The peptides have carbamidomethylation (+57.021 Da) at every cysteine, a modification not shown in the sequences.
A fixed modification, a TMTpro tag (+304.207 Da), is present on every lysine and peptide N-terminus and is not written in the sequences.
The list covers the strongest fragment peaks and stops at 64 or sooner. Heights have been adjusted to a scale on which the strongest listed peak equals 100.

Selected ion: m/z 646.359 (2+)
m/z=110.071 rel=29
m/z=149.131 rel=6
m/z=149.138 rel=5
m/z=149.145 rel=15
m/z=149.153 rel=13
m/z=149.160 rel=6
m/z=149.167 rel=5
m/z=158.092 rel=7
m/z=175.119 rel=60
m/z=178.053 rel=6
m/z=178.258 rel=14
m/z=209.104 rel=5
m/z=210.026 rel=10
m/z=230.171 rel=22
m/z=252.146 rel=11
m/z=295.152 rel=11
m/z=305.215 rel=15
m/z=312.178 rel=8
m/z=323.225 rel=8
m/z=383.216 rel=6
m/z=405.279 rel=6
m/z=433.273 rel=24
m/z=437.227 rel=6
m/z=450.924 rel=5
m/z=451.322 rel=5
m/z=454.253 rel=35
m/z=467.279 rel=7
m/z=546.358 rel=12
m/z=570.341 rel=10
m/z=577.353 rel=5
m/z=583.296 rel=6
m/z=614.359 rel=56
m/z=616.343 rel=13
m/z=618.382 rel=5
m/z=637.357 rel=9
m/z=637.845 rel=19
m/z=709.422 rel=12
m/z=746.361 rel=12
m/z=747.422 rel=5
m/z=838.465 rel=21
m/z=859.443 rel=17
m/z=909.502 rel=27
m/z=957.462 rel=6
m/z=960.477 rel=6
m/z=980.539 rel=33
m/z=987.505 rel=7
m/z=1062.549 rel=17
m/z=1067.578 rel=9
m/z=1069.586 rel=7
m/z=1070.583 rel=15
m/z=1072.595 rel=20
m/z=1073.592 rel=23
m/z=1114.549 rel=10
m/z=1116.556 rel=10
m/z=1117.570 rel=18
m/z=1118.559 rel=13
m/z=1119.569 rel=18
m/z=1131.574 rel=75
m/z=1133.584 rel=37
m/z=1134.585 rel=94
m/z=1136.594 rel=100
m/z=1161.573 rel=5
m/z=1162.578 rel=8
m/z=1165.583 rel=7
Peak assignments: 110.07 (immonium H); 158.09 (y1-NH3+); 175.12 (y1+); 295.15 (y2-NH3+); 305.22 (cleaved tag); 312.18 (y2+); 383.22 (y3+); 405.28 (a1+); 433.27 (b1+); 437.23 (y4-NH3+); 454.25 (y4+); 546.36 (b2+); 583.30 (y5+); 637.36 (precursor-H2O++); 637.85 (precursor-NH3++); 709.42 (b3+); 746.36 (y6+); 838.47 (b4+); 859.44 (y7+); 909.50 (b5+); 980.54 (b6+)
Peptide candidates:
- QLYEAAHR (confidence 0.99)
Modifications: only the fixed ones; Intensity explained: 34%; Backbone bonds with an ion: 7 of 7; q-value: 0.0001

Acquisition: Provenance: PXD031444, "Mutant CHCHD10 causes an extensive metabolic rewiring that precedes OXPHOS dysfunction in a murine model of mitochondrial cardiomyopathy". The sample analysed here came from Mus musculus. Sample details: material: heart. Digestion enzyme: trypsin. The spectra come from Orbitrap Fusion Lumos, and fragmentation was by HCD.